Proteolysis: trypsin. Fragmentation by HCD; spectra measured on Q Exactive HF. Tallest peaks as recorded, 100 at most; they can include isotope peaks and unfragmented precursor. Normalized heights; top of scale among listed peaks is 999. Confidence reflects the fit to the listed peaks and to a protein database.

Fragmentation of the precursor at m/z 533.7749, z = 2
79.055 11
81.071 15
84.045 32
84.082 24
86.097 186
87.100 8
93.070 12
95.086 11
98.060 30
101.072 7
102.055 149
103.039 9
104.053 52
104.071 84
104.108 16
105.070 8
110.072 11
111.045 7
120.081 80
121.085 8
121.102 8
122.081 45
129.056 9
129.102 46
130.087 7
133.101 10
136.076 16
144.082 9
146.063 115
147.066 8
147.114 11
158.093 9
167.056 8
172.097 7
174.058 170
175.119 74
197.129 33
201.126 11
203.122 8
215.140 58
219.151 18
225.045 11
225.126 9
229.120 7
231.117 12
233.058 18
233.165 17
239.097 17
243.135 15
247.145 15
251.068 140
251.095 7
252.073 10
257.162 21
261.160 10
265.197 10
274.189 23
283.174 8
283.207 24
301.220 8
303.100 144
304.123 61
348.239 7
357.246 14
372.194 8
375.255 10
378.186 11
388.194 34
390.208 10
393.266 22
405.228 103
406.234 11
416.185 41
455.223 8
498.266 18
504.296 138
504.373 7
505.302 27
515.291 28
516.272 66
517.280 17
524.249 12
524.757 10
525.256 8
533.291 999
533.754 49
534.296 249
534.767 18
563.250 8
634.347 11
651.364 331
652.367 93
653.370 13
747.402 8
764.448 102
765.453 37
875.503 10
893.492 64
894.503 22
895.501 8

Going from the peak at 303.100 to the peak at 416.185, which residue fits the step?
The residue mass of leucine or isoleucine (L/I) is 113.084, which matches the gap of 113.085.

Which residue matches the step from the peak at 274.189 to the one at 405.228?
Gap of 131.039 observed, consistent with residue mass 131.040 for methionine (M).

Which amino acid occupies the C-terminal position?
R, arginine.

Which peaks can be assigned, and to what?
imm E-H2O = 84.045, imm L/I = 86.097, imm L/I 13C = 87.100, imm E = 102.055, imm M = 104.053, imm F = 120.081, imm F 13C = 121.085, a1 = 146.063, a1 13C = 147.066, y1-NH3 = 158.093, b1 = 174.058, y1 = 175.119, VM-CO internal = 203.122, EI-CO internal = 215.140, FV-CO internal = 219.151, VM internal = 231.117, IF-CO internal = 233.165, EI internal = 243.135, FV internal = 247.145, y2-NH3 = 257.162, IF internal = 261.160, y2 = 274.189, b2 = 303.100, FVM internal = 378.186, a3 = 388.194, y3 = 405.228, y3 13C = 406.234, b3 = 416.185, y4 = 504.296, y4 13C = 505.302, b4 = 563.250, y5 = 651.364, y5 13C = 652.367, y5 13C2 = 653.370, y6 = 764.448, y6 13C = 765.453, y7 = 893.492, y7 13C = 894.503, y7 13C2 = 895.501

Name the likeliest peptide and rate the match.
- (+42.01)-MEIFVMVR (high, 99%)

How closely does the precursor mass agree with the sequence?
The theoretical value, m/z 533.7748, yields a relative error of +0.1 ppm.

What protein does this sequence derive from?
Elongin-B (pdam_00025064, A0A3M6U6V3, Pocillopora damicornis), residues 1 to 8.

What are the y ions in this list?
y1, y2, y3, y4, y5, y6 and y7.

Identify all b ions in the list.
b1, b2, b3 and b4.